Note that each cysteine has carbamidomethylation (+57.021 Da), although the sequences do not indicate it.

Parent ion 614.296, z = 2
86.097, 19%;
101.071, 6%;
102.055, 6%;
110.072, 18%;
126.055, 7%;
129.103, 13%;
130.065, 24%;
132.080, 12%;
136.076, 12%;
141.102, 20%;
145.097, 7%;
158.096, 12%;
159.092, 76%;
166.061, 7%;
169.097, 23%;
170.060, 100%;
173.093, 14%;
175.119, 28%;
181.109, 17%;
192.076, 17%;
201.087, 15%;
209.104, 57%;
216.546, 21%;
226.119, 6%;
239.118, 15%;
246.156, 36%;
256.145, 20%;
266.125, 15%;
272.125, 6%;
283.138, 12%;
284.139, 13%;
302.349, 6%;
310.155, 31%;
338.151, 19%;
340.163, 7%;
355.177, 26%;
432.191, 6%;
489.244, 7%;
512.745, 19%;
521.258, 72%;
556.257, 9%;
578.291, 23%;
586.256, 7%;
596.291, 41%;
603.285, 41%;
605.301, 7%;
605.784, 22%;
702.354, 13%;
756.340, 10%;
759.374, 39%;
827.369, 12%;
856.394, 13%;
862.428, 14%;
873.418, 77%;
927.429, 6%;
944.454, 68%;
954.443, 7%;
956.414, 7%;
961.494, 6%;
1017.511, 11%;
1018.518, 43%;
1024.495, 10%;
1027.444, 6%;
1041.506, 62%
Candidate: WPANGVNNEAR - firm
Modifications: none | Calculated monoisotopic mass: 1226.5792 Da | Explained intensity: 53% | Observed mass: 1226.577 Da | Order not shown by the fragments: N8-E9
Explained peaks:
imm(E) 102.055
int. PA-CO 141.102
imm(W) 159.092
int. PA 169.097
int. EA-CO 173.093
y1 175.119
int. EA 201.087
y2 246.156
a2 256.145
int. PAN 283.138
b2 284.139
int. PANG 340.163
b3 355.177
y4 489.244
y10-NH3++ 512.745
y10++ 521.258
y5-NH3 586.256
y5 603.285
parent-NH3++ 605.784
y6 702.354
y7 759.374
y8-NH3 856.394
y8 873.418
y9-NH3 927.429
y9 944.454
y10 1041.506

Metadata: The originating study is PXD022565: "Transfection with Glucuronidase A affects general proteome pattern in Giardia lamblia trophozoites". The sample material stems from Giardia duodenalis assemblage B. Sample details: strain: WBC6; material: trophozoites; genotype: wild type (untransfected); medium: modified TYI-S-33. Protein digestion was performed with trypsin. Tandem mass spectra were obtained on Q Exactive HF by means of HCD fragmentation.